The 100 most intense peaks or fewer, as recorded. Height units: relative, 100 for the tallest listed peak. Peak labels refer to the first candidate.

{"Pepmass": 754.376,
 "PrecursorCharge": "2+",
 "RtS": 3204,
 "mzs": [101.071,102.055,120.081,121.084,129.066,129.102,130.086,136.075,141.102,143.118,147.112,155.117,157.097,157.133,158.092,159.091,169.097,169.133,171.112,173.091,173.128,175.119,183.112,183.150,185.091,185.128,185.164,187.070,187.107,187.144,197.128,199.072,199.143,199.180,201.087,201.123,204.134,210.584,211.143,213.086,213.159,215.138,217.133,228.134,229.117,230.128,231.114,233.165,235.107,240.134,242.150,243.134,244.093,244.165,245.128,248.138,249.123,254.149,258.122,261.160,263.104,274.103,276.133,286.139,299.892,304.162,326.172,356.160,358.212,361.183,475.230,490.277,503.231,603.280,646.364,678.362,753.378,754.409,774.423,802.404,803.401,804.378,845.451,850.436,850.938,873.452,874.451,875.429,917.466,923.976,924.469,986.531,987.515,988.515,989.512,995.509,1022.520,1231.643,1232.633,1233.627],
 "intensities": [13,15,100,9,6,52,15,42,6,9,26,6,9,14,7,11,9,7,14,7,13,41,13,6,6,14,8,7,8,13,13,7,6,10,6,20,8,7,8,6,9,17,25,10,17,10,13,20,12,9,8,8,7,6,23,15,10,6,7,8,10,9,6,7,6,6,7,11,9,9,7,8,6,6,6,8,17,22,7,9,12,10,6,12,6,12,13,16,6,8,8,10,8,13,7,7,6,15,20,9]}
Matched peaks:
101.071 → a1
120.081 → immonium F
121.084 → immonium F M+1
158.092 → y1-NH3
175.119 → y1
248.138 → a2
258.122 → b2-H2O
276.133 → b2
356.160 → b3-NH3
358.212 → int. PFL
361.183 → y3
475.230 → y4
503.231 → b4-NH3
603.280 → y5
803.401 → y7
874.451 → y8
987.515 → y9
988.515 → y9 M+1
989.512 → y9 M+2
1231.643 → y11
Best candidate: QFPFLASIQNQ(deam)GR isolated at M+1
Posterior probability: 30%
Other possibilities: QFPFLASIQ(deam)NQ(deam)GR 25%
Precursor neutral mass: 1506.737 Da (M+1 peak)

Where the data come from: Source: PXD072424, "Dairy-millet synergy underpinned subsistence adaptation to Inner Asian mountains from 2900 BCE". Derived from Homo sapiens. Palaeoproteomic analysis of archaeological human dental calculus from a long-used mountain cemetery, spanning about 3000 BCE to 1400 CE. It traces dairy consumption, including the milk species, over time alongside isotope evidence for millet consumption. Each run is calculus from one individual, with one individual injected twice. Sample details: material: dental calculus; extract: EDTA demineralization, FASP tryptic digest. Digestion of the proteins employed trypsin. Recorded on Q Exactive HF.